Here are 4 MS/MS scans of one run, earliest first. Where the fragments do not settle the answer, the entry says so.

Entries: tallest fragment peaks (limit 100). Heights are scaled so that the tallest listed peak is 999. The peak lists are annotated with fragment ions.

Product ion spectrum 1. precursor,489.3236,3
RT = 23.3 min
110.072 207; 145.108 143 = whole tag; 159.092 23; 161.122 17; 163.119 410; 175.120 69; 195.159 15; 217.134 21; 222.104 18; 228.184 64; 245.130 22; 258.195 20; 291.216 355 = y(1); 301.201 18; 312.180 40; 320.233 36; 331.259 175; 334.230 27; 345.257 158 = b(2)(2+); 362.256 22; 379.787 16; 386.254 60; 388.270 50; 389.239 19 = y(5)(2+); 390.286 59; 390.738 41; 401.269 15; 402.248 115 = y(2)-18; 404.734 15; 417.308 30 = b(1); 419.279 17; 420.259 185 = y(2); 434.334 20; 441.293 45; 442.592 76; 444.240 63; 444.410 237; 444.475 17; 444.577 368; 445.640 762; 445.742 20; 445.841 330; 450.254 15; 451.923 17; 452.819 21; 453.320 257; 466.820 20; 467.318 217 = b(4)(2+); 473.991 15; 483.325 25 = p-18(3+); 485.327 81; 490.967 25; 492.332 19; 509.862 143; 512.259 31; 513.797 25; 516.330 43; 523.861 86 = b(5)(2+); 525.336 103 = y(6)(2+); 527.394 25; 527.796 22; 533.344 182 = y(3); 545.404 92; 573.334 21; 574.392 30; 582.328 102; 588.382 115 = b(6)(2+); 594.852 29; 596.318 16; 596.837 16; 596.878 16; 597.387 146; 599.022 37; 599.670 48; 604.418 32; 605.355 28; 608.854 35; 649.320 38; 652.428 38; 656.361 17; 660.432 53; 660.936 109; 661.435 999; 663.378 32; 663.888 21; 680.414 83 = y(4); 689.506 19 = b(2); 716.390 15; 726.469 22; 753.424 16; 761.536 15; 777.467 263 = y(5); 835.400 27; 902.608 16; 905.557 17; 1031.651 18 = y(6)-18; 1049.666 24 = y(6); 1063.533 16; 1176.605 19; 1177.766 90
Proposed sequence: (itraq4)-K(itraq4)K(itraq4)PFIEK(itraq4) 0.90
Error: -1.8 ppm

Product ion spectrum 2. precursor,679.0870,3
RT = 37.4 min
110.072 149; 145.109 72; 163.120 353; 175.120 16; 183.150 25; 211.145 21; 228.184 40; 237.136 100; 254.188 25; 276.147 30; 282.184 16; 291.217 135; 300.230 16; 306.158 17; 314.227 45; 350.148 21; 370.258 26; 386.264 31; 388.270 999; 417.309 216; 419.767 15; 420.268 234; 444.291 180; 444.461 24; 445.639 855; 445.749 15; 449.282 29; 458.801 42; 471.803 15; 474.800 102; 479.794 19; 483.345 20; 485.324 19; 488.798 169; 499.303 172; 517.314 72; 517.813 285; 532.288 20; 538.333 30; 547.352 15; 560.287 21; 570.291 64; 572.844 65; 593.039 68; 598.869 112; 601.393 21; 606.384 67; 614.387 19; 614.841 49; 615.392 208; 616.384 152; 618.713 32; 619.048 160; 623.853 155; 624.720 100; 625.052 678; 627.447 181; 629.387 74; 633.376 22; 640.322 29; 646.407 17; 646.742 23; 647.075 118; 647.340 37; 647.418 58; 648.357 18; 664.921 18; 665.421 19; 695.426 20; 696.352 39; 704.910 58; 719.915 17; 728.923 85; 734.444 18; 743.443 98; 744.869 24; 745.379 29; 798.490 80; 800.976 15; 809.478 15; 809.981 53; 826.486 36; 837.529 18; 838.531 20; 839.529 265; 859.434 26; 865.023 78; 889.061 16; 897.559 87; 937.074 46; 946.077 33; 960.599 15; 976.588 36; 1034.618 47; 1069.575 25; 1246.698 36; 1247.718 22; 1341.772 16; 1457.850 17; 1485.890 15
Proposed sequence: unidentified

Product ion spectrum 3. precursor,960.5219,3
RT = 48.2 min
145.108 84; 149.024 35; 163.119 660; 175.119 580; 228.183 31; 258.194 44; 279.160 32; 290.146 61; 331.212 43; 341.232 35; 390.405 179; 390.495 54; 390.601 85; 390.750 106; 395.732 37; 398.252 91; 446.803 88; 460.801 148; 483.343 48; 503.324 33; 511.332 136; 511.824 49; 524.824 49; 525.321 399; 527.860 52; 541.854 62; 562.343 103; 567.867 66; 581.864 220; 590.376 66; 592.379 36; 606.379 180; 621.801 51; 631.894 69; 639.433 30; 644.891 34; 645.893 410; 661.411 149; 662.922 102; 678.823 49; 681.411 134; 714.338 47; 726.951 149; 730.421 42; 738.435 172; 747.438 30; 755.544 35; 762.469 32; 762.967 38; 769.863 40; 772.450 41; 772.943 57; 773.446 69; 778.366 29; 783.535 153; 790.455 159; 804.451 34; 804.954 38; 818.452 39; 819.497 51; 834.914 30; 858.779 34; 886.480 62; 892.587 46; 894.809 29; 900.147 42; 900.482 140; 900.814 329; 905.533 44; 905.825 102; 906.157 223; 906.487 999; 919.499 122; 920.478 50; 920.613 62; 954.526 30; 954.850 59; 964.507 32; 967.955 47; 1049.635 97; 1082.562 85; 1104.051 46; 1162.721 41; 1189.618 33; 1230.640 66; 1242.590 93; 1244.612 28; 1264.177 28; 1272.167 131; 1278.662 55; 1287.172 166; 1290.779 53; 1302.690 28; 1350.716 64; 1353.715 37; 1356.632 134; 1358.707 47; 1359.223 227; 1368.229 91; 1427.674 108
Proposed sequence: not identified

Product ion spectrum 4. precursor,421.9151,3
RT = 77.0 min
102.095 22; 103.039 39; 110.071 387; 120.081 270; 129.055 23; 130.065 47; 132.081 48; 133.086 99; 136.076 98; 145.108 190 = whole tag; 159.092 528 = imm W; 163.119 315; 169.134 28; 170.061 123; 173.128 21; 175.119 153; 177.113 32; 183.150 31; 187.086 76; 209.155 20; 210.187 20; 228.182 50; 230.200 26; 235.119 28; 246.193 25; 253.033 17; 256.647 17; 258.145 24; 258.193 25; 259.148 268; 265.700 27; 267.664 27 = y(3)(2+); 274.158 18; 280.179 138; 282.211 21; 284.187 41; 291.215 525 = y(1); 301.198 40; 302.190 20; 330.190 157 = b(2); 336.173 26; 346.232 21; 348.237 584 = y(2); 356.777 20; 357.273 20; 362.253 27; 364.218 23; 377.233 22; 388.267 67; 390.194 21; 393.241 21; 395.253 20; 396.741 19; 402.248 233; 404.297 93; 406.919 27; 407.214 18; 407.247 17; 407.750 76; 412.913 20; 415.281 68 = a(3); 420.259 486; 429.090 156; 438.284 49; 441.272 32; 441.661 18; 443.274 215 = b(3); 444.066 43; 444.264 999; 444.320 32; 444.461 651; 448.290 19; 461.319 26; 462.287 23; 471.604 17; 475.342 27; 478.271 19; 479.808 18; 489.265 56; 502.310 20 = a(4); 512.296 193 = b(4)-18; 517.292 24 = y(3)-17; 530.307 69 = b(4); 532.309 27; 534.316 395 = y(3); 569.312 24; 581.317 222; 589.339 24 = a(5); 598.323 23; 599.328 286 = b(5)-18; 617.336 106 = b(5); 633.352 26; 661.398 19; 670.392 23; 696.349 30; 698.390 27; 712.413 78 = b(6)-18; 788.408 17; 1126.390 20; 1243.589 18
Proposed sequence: (itraq4)-NALSSLWGK(itraq4) 0.95
Error: +0.6 ppm

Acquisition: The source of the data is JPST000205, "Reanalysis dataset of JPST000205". Origin (species): Homo sapiens. Recorded for this sample: strain: HCT116; material: cells; health: colorectal cancer; itraq mix: metastatic clone (116, 117) vs non-metastatic parent clone (114, 115). Digest: trypsin. MS used: LTQ Orbitrap Velos.